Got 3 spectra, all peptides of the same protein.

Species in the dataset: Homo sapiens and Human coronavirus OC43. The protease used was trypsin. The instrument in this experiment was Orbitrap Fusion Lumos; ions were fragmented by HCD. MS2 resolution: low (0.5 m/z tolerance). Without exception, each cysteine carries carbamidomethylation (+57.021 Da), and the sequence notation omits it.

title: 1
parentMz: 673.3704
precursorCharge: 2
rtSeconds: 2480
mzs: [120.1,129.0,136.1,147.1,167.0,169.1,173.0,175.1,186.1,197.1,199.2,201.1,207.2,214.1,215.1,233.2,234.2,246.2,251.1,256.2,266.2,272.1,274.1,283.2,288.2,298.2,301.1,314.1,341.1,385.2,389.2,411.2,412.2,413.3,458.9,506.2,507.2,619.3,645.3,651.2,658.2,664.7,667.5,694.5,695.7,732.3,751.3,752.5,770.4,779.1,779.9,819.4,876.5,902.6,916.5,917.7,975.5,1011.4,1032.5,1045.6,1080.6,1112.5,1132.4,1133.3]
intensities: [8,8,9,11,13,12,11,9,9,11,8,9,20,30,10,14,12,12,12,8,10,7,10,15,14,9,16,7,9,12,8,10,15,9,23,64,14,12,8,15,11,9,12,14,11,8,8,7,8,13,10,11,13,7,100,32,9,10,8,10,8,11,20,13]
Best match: VNSEPSLLPYVK (very high)
Assignments: y1-18 129.0; immonium Y 136.1; y1 147.1; a2 186.1; b2 214.1; y2 246.2; b3 301.1; b4-18 412.2; y8^2 458.9; y4 506.2; y4+i 507.2; y5 619.3; y6 732.3; y7 819.4; y8 916.5; y9 1045.6; y10 1132.4; y10+i 1133.3

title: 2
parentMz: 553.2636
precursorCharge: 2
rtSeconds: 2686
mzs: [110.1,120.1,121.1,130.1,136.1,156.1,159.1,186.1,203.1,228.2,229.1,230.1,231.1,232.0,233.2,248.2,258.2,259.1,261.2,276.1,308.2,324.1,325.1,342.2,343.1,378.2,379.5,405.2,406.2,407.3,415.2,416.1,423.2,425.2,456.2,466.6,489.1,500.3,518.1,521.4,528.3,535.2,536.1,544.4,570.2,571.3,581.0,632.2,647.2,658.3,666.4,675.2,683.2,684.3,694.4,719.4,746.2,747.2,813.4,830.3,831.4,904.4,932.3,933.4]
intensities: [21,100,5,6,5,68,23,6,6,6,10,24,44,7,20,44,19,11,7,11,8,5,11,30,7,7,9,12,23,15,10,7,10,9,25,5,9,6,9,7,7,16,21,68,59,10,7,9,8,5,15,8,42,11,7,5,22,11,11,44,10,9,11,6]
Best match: QFFLNNWH (very high)
Assignments: immonium H 110.1; immonium F 120.1; y1 156.1; immonium W 159.1; a2 248.2; b2-18 258.2; b2 276.1; y2-18 324.1; y2-17 325.1; y2 342.2; b3-18 405.2; b3-17 406.2; b3 423.2; y3 456.2; precursor-18^2 544.4; y4 570.2; y4+i 571.3; y5 683.2; y5+i 684.3; b6-18 746.2; b6-18+i 747.2; y6-17 813.4; y6 830.3; y6+i 831.4

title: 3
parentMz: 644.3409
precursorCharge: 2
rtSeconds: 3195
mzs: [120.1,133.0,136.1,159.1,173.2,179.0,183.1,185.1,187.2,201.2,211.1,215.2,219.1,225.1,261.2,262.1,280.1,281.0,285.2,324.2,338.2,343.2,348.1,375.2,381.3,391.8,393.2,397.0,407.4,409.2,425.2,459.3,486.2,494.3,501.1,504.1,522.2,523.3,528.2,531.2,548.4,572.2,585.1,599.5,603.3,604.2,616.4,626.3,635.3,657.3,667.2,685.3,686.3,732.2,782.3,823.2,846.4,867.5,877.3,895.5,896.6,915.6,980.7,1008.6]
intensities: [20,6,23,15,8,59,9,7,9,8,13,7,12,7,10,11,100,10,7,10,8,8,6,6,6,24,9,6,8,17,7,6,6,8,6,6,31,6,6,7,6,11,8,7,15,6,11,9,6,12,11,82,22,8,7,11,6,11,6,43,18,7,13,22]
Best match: HSLALYPLITC (very high)
Assignments: immonium Y 136.1; y1 179.0; b2 225.1; y2-18 262.1; y2 280.1; b3 338.2; b6^2 343.2; y3-18 375.2; a4 381.3; b7^2 391.8; y3 393.2; b4 409.2; b5 522.2; b5+i 523.3; y5 603.3; y5+i 604.2; precursor-18^2 635.3; a6 657.3; b6-18 667.2; b6 685.3; b6+i 686.3; b7 782.3; a8 867.5; b8 895.5; b8+i 896.6; b9 1008.6

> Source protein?
Protein furry homolog-like (FRYL, O94915, Homo sapiens).